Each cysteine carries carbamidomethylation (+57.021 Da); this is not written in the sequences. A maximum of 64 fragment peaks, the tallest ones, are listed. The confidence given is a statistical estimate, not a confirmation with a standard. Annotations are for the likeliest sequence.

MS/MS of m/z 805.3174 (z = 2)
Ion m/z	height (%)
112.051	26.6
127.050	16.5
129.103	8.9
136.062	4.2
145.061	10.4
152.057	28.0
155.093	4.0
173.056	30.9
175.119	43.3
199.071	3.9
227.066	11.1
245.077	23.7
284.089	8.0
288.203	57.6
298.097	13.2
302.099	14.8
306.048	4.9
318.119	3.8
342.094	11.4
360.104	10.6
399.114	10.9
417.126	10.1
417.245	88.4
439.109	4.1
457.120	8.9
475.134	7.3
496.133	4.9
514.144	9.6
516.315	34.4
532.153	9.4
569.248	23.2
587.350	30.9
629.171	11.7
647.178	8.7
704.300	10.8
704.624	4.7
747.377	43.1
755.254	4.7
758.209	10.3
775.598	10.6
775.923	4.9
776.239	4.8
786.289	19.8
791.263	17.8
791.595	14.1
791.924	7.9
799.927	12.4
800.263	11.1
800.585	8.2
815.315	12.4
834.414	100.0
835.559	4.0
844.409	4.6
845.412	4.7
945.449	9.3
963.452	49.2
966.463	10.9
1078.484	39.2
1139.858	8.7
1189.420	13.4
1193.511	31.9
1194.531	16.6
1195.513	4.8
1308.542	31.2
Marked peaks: 175.12 is y1+ +R, 288.20 is y2+ +L, 417.25 is y3+ +E, 516.32 is y4+ +V, 587.35 is y5+ +A, 747.38 is y6+ +C, 834.41 is y7+ +S, 963.45 is y8+ +E, 1078.48 is y9+ +D, 1193.51 is y10+ +D, 1308.54 is y11+ +D, 173.06 is b2+ +GD, 302.10 is b3+ +E, 417.13 is b4+ +D, 532.15 is b5+ +D, 647.18 is b6+ +D, 945.45 is y8-H2O+, 284.09 is b3-H2O+, 399.11 is b4-H2O+, 514.14 is b5-H2O+, 629.17 is b6-H2O+, 758.21 is b7-H2O+, 145.06 is a2+, 227.07 is internal-DE-H2O, 245.08 is internal-DE, 342.09 is internal-DED-H2O, 360.10 is internal-DED, 475.13 is internal-DEDD
Suggested sequence: GDEDDDESCAVELR
Chance of being right: 0.99
Modifications: only the fixed ones
Precursor error: -0.4 ppm
Protein's organism: Homo sapiens

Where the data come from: The sample was sourced from Homo sapiens. Sample conditions: material: peripheral blood mononuclear cell nuclear extract; treatment: none (nuclear proteome); extract: nuclear extract, FASP digest; method: label-free, SAX fractionation; fraction: SAX pH 3. Digestion protease: trypsin. Note that fragmentation was by HCD.